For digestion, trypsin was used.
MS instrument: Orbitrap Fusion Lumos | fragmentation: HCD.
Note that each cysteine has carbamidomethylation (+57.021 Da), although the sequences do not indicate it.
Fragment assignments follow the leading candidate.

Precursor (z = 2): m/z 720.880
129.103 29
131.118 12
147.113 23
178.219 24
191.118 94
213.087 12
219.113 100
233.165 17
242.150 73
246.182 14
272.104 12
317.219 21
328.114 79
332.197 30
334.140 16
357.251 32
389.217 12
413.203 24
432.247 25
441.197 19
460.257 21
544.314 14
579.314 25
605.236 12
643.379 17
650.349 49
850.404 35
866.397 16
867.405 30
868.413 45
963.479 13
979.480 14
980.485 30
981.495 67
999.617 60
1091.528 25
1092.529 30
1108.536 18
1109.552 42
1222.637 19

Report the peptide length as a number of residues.
It contains 12 residues.

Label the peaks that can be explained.
129.103 (y1-H2O), 147.113 (y1), 191.118 (a2), 219.113 (b2), 242.150 (internal-IQ), 246.182 (y2), 317.219 (y3), 332.197 (b3), 334.140 (internal-AFD), 389.217 (internal-FIQ), 432.247 (y4), 460.257 (b4), 579.314 (y5), 650.349 (y6), 850.404 (y7-H2O), 868.413 (y7), 981.495 (y8), 1092.529 (y9-NH3), 1109.552 (y9), 1222.637 (y10)

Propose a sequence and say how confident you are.
* AFIQLW(diox)AFDAVK, 90%

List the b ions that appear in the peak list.
b2, b3 and b4.

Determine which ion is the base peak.
What appears at m/z 219.113 is b2, namely the first 2 residues (AF), charge 1+.

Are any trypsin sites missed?
It has none.

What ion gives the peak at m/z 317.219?
Identity of m/z 317.219: y3 - the last 3 residues (AVK), charge 1+.